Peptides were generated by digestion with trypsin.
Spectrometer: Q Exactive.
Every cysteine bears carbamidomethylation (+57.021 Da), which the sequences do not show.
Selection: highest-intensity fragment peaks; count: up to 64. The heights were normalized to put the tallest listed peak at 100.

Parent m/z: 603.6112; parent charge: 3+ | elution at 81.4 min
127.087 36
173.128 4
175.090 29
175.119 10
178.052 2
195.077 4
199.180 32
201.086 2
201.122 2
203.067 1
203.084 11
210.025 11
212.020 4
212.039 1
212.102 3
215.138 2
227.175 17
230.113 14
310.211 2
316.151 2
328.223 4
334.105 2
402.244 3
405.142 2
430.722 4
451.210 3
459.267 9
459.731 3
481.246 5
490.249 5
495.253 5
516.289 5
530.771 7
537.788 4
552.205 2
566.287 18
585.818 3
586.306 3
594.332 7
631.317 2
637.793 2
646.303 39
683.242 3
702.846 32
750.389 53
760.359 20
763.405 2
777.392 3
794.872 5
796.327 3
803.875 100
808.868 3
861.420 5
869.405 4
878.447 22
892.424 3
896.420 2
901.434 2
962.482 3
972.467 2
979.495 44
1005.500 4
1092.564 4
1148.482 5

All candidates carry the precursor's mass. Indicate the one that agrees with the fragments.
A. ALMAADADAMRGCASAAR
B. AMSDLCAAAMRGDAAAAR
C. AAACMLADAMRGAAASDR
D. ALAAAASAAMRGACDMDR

Selected: B, AMSDLCAAAMRGDAAAAR. Per candidate, the matched b and y ions number 2 for A, 14 for B, 4 for C and 3 for D.

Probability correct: 99%
Fragment annotation:
175.090,a2
175.119,y1
203.067,internal SD
203.084,b2
316.151,internal SDL
334.105,internal MSD
405.142,b4
459.267,y5
459.731,y9^2
495.253,y10^2
530.771,y11^2
566.287,y12^2
631.317,y7
637.793,y13-NH3^2
646.303,y13^2
702.846,y14^2
760.359,y15^2
794.872,y16-H2O^2
803.875,y16^2
869.405,y17^2
901.434,y9-NH3
972.467,y10-NH3
Probable co-eluting peptide: LLTQFSNNIR (2+, m/z 603.34): b2 227.175, b3 328.223, y3 402.244, y4 516.289, y6 750.389, y7 878.447, y8 979.495